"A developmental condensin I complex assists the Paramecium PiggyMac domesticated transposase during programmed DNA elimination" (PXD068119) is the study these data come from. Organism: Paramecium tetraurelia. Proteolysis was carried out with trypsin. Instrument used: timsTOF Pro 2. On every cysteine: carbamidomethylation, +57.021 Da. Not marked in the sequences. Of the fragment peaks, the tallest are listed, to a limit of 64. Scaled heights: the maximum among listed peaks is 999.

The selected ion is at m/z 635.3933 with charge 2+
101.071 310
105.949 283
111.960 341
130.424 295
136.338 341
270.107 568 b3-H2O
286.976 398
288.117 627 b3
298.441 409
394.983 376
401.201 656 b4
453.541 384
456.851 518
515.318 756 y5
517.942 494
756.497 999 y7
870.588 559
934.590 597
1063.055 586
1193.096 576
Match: [Acetyl]-SGTLIIKPLSAK (45%); else [Acetyl]-SGTLLIKPLSAK (45%)
Leucine and isoleucine cannot be told apart here.
Measured neutral mass: 1268.772 Da